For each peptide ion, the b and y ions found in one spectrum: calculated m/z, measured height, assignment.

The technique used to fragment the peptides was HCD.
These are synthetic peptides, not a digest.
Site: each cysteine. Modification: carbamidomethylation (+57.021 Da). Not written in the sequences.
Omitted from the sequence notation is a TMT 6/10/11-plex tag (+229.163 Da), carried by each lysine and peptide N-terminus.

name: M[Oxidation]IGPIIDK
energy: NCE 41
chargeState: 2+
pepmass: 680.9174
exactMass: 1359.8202
Mz: [376.276, 377.206, 407.765, 490.290, 491.303, 547.311, 604.387, 717.471, 757.448, 814.524, 870.532, 871.545, 984.629]
y: [999, 290, 10, 60, 320, 40, 320, 50, 20, 250, 40, 370, 140]
ion: ["y1+", "b1+", "y5++", "b2+", "y2+", "b3+", "y3+", "y4+", "b5+", "y5+", "b6+", "y6+", "y7+"]

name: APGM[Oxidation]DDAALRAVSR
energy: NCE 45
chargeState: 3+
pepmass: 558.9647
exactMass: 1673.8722
Mz: [175.119, 262.151, 294.682, 301.207, 351.224, 361.219, 386.743, 398.260, 422.262, 432.257, 455.282, 479.775, 537.289, 588.358, 602.317, 701.442, 832.371, 843.516, 903.408, 958.543]
y: [490, 110, 30, 689, 40, 100, 60, 20, 999, 390, 390, 360, 110, 10, 20, 10, 30, 30, 10, 10]
ion: ["y1+", "y2+", "y5++", "b1+", "y6++", "y3+", "y7++", "b2+", "y8++", "y4+", "b3+", "y9++", "y10++", "y5+", "b4+", "y6+", "b6+", "y8+", "b7+", "y9+"]

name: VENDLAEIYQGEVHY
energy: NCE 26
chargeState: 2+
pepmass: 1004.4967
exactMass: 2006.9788
Mz: [319.140, 329.239, 418.208, 458.281, 547.251, 572.324, 604.273, 687.351, 732.331, 800.435, 871.472, 895.394, 913.960, 1000.515, 1008.479, 1113.599, 1137.521, 1208.558, 1276.662, 1321.642, 1404.721, 1590.785, 1689.853]
y: [999, 90, 240, 70, 40, 30, 170, 230, 60, 90, 110, 130, 559, 250, 60, 240, 20, 20, 80, 30, 40, 40, 50]
ion: ["y2+", "b1+", "y3+", "b2+", "y4+", "b3+", "y5+", "b4+", "y6+", "b5+", "b6+", "y7+", "b14++", "b7+", "y8+", "b8+", "y9+", "y10+", "b9+", "y11+", "b10+", "b12+", "b13+"]

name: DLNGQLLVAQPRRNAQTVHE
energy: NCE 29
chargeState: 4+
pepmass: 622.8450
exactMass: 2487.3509
Mz: [148.060, 285.119, 345.197, 384.188, 458.281, 485.235, 502.603, 540.297, 564.335, 572.324, 577.992, 602.350, 604.318, 620.678, 629.346, 639.685, 702.397, 703.866, 715.394, 735.420, 753.400, 757.404, 781.107, 809.942, 866.484, 870.488, 930.514, 959.024, 983.572, 1016.046]
y: [430, 490, 220, 30, 350, 30, 50, 210, 50, 320, 210, 120, 100, 30, 400, 60, 310, 330, 50, 999, 789, 689, 649, 859, 549, 200, 30, 40, 30, 40]
ion: ["y1+", "y2+", "b1+", "y3+", "b2+", "y4+", "y13+++", "y14+++", "b13+++", "b3+", "y15+++", "b14+++", "y10++", "y16+++", "b4+", "y17+++", "b17+++", "y12++", "y19+++", "b18+++", "y13++", "b5+", "b19+++", "y14++", "y15++", "b6+", "y16++", "y17++", "b7+", "y18++"]